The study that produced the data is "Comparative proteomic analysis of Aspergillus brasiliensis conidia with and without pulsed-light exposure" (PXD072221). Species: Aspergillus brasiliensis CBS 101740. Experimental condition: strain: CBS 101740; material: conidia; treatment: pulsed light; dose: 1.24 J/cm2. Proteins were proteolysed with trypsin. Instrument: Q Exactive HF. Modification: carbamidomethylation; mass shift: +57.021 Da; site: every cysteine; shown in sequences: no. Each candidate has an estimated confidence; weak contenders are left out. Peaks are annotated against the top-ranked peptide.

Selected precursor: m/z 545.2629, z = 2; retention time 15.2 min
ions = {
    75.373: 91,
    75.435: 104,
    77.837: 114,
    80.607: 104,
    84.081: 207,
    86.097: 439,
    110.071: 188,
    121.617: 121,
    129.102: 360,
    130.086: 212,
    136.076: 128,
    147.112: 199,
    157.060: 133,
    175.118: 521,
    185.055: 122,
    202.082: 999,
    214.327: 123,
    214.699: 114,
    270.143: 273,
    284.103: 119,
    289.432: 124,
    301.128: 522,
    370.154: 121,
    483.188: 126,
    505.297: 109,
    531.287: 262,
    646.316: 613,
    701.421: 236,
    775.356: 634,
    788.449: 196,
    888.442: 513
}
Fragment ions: L/I immonium 86.097, y(1) 175.118, b(2)-NH3 185.055, b(2) 202.082, y(4) 531.287, y(5) 646.316, y(6) 775.356, y(7) 888.442
Matches:
  SNLEDEQVR, 0.99
Modifications: none
Molecular formula: C43H72N14O19
Share of listed intensity explained: 50%
Protein: Dienelactone hydrolase domain-containing protein (ASPBRDRAFT_45203, A0A1L9UE08)
Location: 261-269
Taxon: Aspergillus brasiliensis
Precursor neutral mass: 1088.511 Da
Residues the ladder does not order: S1-N2, E6-V8